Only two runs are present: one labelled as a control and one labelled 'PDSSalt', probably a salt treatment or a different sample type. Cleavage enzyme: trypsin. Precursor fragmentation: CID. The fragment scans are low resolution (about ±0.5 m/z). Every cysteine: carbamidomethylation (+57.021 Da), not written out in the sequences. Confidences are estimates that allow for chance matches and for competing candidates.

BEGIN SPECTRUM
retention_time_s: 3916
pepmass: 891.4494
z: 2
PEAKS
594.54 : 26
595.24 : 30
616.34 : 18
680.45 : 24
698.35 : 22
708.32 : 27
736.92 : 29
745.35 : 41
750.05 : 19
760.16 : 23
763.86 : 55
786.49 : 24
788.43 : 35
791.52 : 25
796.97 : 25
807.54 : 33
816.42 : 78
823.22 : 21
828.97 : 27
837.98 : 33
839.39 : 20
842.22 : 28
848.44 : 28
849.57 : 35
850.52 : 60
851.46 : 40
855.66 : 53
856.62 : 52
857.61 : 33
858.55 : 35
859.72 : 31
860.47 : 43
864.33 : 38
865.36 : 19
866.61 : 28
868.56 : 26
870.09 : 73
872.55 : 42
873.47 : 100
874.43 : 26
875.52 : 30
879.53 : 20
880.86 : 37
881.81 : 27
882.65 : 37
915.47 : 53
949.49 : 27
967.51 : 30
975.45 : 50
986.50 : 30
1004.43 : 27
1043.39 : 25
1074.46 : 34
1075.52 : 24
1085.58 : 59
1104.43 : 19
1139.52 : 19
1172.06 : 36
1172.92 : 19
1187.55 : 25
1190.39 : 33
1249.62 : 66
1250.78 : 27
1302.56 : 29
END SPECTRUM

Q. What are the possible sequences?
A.
1. [Gln->pyro-Glu]-QVVGLDLVDDESKPER	high, 99%

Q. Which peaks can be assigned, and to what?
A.
616.34  y5
745.35  y6
860.47  y7
975.45  y8
1074.46  y9
1187.55  y10
594.54  y10^2
1302.56  y11
736.92  y13^2
786.49  y14^2
595.24  b6
708.32  b7
807.54  b8
680.45  a7
882.65  prec-H2O^2
1075.52  y9 13C

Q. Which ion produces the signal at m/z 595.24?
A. At m/z 595.24: b6, corresponding to the first 6 residues (QVVGLD), charge 1+.

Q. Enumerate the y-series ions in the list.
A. y5, y6, y7, y8, y9, y10, y11, y13 and y14.

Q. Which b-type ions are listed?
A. b6, b7 and b8.

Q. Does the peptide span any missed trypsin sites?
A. The peptide contains none.